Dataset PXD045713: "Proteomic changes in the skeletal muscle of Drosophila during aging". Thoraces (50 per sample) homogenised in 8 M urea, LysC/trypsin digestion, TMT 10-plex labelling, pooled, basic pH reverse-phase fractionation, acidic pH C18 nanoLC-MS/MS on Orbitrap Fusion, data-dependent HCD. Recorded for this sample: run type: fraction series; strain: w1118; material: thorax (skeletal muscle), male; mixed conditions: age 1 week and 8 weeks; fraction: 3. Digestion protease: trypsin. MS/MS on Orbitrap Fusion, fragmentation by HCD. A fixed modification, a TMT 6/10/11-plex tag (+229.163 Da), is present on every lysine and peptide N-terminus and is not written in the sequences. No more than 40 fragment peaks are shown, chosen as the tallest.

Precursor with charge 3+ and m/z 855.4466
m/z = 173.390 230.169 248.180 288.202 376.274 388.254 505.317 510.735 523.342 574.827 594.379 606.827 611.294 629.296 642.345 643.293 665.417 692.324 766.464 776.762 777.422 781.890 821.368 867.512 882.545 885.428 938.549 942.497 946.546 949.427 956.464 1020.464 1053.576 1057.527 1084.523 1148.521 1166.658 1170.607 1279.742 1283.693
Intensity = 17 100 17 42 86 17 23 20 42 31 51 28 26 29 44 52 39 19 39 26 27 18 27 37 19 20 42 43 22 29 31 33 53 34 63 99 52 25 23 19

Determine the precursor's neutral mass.
2563.318 Da, found by subtracting 1.00728 from the m/z and multiplying the difference by 3.

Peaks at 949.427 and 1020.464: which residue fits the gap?
Delta = 71.037; match: alanine (A) (residue mass 71.037).

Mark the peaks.
230.169 cleaved tag | 376.274 y1 | 388.254 a1 | 523.342 y2 | 574.827 y9-H2O^2 | 594.379 y3 | 643.293 b8^2 | 665.417 y4 | 692.324 b3 | 766.464 y5 | 821.368 b4 | 867.512 y6 | 885.428 b5-CH4SO | 938.549 y7 | 949.427 b5 | 956.464 b6-CH4SO | 1020.464 b6 | 1053.576 y8 | 1084.523 b7-CH4SO | 1148.521 b7 | 1166.658 y9 | 1279.742 y10

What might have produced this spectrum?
{"WM(+15.99)EEQAQHLIDATTAAFK": "99%"}